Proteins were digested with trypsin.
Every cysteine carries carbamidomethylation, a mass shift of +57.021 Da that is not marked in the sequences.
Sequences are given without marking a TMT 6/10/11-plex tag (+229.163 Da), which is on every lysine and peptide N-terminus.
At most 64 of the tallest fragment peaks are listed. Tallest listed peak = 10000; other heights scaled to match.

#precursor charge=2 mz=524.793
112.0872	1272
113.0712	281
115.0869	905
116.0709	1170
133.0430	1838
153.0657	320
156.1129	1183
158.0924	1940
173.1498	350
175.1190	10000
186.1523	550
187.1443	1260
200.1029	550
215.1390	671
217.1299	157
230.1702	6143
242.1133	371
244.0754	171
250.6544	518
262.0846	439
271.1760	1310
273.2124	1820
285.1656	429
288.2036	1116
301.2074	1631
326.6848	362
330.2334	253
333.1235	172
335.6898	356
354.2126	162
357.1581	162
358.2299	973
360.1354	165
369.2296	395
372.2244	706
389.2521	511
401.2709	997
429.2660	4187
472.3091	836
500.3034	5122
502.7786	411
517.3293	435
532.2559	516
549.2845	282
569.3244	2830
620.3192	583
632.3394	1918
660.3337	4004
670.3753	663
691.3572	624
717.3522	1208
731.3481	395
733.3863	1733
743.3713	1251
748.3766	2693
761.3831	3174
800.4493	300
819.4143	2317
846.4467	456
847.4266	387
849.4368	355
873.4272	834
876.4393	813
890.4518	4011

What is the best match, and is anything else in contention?
AGAACTLR
Match probability: 99%

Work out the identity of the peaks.
112.0872 [Imm-R-NH3], 133.0430 [Imm-C(cam)], 158.0924 [y1-NH3], 175.1190 [y1], 187.1443 [int TL-CO], 200.1029 [int GAA], 215.1390 [int TL], 230.1702 [cleaved tag], 244.0754 [int CT-H2O], 262.0846 [int CT], 271.1760 [y2-NH3], 273.2124 [a1], 288.2036 [y2], 301.2074 [b1], 330.2334 [a2], 333.1235 [int ACT], 358.2299 [b2], 360.1354 [int GAAC], 372.2244 [y3-NH3], 389.2521 [y3], 401.2709 [a3], 429.2660 [b3], 472.3091 [a4], 500.3034 [b4], 532.2559 [y4-NH3], 549.2845 [y4], 620.3192 [y5], 632.3394 [a5], 660.3337 [b5], 691.3572 [y6], 731.3481 [y7-NH3], 733.3863 [a6], 743.3713 [b6-H2O], 748.3766 [y7], 761.3831 [b6]

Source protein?
Wee1-like protein kinase (WEE1, P30291), residues 15 to 22.

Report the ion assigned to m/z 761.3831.
What appears at m/z 761.3831 is b6, namely the first 6 residues (AGAACT), charge 1+.

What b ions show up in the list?
b1, b2, b3, b4, b5 and b6.

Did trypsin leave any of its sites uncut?
Count: 0.